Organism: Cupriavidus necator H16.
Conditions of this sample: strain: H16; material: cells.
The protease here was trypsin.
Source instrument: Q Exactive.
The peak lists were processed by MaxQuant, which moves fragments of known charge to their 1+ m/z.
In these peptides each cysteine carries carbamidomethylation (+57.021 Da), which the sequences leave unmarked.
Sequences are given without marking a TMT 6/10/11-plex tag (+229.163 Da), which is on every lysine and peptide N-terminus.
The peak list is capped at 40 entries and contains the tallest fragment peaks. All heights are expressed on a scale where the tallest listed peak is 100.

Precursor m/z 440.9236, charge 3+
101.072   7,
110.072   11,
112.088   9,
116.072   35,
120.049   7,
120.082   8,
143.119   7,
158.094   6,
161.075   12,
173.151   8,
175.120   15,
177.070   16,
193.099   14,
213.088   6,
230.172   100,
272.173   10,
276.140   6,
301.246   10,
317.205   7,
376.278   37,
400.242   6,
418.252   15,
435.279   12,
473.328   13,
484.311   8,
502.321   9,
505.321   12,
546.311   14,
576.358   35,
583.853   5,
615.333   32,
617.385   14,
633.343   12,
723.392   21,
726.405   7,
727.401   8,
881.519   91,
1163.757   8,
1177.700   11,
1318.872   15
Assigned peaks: [(101.072, "Q immonium"), (116.072, "y1"), (230.172, "cleaved tag"), (272.173, "y3-NH3^2+"), (317.205, "b1"), (400.242, "b2-H2O"), (418.252, "b2"), (473.328, "y2"), (484.311, "internal GSK-H2O"), (502.321, "internal GSK"), (546.311, "b3"), (615.333, "b4-H2O"), (617.385, "y4"), (633.343, "b4")]
Shortlist:
1. STQSAGSKP - high
Calculated mass: 1319.7451 Da
Intensity explained: 42%
Backbone bonds with an ion: 7 of 8
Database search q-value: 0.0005